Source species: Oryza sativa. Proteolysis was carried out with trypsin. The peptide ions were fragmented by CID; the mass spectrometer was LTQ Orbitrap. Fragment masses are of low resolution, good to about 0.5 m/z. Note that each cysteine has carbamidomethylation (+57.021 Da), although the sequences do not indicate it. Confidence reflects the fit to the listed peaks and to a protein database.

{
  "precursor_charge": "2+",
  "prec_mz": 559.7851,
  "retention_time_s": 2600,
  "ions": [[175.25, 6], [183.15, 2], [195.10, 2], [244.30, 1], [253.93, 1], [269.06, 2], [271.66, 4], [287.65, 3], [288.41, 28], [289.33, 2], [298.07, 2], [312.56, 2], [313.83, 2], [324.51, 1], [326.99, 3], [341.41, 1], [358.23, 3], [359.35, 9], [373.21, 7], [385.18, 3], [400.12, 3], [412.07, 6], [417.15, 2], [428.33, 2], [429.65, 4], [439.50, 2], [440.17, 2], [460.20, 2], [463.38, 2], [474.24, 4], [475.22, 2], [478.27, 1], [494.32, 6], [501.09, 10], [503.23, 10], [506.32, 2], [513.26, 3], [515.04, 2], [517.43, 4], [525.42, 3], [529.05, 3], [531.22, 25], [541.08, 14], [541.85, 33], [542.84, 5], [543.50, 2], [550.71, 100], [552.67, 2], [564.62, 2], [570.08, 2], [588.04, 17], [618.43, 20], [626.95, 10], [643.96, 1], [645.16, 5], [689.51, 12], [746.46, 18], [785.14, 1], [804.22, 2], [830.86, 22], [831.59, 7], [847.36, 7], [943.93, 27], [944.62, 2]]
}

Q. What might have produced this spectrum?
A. (+42.01)-ASATGASGWLR, probability 99%

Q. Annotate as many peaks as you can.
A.
175.25 → y1 +R
288.41 → y2 +L
474.24 → y3 +W
531.22 → y4 +G
618.43 → y5 +S
689.51 → y6 +A
746.46 → y7 +G
847.36 → y8 +T
503.23 → y10++ +SA
373.21 → b4
501.09 → b6 +GA
645.16 → b8 +SG
831.59 → b9 +W
513.26 → y4-H2O
412.07 → b5-H2O
550.71 → parent-H2O++
475.22 → y3 13C

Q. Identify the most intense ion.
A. m/z 550.71 is parent-H2O++: the whole peptide after loss of water.

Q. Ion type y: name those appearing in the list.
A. y1, y2, y3, y4, y5, y6, y7, y8 and y10.